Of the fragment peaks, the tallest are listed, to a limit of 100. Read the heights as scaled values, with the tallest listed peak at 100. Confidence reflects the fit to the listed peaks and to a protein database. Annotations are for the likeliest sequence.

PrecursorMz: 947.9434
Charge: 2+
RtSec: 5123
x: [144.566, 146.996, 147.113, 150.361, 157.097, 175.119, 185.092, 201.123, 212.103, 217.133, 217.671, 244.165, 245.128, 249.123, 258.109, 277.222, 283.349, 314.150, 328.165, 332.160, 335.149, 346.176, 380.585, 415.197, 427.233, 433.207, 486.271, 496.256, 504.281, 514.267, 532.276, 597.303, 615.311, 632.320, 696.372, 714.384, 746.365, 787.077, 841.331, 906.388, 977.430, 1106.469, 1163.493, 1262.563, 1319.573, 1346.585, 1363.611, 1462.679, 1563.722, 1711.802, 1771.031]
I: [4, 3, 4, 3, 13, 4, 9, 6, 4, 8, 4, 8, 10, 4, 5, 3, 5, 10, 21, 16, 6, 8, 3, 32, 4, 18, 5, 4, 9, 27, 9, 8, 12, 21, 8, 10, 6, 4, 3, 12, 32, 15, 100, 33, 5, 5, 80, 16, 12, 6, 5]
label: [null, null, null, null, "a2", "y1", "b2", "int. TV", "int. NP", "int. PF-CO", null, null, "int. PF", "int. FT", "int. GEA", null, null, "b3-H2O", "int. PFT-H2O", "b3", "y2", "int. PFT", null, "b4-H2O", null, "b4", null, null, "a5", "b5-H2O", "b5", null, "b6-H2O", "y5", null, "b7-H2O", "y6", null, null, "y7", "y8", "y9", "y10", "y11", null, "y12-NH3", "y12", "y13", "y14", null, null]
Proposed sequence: SPFTVTVGEAC(+57.02)NPSLC(+57.02)R
Confidence in the match: 99%
Error: +0.5 ppm
Bond coverage: 13 of 16
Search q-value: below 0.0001
Observed mass: 1893.872 Da
Order not fixed by the main ion series: S1-P2, P13-L15

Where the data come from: In terms of species, the sample is from Dicentrarchus labrax. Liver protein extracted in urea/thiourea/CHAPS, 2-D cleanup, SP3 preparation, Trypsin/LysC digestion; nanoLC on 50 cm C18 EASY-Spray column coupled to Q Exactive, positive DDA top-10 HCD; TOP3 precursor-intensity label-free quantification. Sample conditions: material: liver; time: 85 days of feeding. Proteins were subjected to digestion with trypsin. Instrument | Q Exactive.